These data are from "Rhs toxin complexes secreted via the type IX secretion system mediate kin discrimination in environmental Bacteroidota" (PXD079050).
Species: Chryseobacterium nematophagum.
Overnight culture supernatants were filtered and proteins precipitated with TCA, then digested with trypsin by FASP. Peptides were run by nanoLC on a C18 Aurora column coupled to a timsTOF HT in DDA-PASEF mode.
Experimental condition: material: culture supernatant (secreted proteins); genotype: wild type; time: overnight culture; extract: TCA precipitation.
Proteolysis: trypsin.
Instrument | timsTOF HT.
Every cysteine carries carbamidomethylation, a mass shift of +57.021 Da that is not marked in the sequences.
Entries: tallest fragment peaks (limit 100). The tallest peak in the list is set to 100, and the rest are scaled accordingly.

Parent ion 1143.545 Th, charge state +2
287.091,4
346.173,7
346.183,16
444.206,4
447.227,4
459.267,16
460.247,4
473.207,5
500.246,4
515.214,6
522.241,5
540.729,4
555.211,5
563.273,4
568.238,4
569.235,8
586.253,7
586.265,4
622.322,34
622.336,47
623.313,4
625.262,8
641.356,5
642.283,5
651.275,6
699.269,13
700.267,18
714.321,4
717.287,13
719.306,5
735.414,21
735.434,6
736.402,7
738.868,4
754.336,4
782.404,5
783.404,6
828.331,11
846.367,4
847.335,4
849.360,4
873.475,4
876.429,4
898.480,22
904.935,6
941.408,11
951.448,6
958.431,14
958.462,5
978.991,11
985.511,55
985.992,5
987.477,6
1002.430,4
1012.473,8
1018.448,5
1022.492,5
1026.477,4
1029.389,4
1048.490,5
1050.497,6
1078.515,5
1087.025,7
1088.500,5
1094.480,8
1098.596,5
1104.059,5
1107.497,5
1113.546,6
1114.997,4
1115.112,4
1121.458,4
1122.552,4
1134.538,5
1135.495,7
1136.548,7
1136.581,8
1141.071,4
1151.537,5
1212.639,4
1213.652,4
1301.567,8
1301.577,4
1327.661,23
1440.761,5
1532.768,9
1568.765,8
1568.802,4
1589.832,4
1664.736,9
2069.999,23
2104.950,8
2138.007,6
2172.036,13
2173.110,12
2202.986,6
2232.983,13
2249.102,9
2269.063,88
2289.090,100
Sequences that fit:
  NTNGQAMQIDNLSYIYLGNR selected as M+1 (prob. 0.90)
Mods: none | Elemental formula: C97H153N29O33S | Calculated monoisotopic mass: 2284.0906 Da | Cleavages seen: 14 of 19 | Organism: Chryseobacterium nematophagum | Measured neutral mass: 2285.075 Da (M+1 peak)
Peak labels:
346.183: y3
459.267: y4
515.214: b5
568.238: b6-18
569.235: b6-17
586.253: b6
622.336: y5
700.267: b7-17
717.287: b7
735.414: y6
828.331: b8-17
898.480: y7
941.408: b9-17
958.431: b9
985.511: y8
1098.596: y9
1134.538: parent-17^2+
1212.639: y10
1213.652: y10 isotope
1327.661: y11
1440.761: y12
1568.802: y13
2069.999: y18